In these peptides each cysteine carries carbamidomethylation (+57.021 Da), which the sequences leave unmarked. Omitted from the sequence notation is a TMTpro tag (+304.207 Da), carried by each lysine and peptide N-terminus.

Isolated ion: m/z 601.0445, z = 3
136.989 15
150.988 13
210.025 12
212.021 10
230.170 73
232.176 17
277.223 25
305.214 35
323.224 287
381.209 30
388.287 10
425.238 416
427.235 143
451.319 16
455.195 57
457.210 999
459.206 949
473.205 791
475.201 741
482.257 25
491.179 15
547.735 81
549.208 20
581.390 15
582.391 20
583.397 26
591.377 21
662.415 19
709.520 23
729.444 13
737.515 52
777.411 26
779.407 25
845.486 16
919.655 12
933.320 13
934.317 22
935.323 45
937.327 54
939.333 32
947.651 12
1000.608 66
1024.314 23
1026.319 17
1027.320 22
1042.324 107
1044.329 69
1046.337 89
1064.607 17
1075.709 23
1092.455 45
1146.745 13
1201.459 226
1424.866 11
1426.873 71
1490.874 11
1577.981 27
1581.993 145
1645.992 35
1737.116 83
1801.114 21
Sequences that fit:
1. KPLQAGM(ox)K: 90%
Modifications: oxidation on M7
Chemical formula: C62[13C]21H144N14[15N]6O20S
Precursor error: +0.2 ppm
Explained intensity: 5%
Cleavages seen: 5 of 7
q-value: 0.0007
Neutral mass: 1800.112 Da
Order not shown by the fragments: P2-L3, G6-M7
Fragment annotation:
305.214: intact tag
451.319: y1
591.377: y3-CH4SO
662.415: y4-CH4SO
709.520: a1
737.515: b1
919.655: a3
947.651: b3
1000.608: y7-CH4SO
1064.607: y7
1075.709: b4
1146.745: b5
1801.114: prec

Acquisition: Protease used: trypsin. Note that the instrument was Orbitrap Exploris 480. Fragment m/z values are singly charged equivalents where a charge could be assigned, and as recorded otherwise.